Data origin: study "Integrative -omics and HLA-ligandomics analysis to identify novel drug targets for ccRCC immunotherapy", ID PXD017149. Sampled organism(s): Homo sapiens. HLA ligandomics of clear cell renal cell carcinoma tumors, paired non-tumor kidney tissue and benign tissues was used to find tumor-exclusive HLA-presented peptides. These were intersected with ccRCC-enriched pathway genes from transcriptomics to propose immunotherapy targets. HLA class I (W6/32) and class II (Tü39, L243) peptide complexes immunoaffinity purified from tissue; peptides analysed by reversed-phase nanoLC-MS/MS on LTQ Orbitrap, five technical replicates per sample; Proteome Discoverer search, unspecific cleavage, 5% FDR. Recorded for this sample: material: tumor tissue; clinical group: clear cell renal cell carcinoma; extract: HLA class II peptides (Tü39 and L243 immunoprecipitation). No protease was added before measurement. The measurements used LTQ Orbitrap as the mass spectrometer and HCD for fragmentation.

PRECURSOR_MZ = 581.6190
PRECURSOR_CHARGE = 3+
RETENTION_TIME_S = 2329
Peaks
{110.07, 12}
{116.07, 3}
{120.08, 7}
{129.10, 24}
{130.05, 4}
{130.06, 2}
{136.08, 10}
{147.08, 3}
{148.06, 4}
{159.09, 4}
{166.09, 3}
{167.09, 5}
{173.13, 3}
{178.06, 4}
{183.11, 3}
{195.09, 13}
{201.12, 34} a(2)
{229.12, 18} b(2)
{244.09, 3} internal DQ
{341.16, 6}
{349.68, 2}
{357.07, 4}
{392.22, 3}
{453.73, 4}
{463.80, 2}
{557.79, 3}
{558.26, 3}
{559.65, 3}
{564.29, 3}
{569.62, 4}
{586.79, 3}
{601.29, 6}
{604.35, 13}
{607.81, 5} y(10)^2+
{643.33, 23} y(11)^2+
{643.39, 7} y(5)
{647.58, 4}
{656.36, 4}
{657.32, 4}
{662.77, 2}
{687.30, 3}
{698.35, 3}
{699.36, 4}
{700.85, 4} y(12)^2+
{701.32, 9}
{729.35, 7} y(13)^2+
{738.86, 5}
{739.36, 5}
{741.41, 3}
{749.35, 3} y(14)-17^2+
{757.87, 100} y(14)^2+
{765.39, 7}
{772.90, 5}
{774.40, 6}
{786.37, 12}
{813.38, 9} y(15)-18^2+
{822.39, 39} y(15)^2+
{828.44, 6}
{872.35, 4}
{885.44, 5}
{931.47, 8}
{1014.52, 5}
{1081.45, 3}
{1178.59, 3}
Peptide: VEGGDAGNREDQINRL - fairly high
Elemental formula: C69H115N25O28 | Calculated monoisotopic mass: 1741.8343 Da | Precursor error: +0.5 ppm | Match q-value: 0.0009 | Taxon: Homo sapiens | Observed mass: 1741.835 Da
Further peaks fit a co-eluting peptide: VETRDGQVINETSQHHDDLE, charge 4, m/z 581.27; its peaks: y(1) at 148.06, b(5) at 601.29, b(7) at 786.37, b(8) at 885.44, y(9) at 1081.45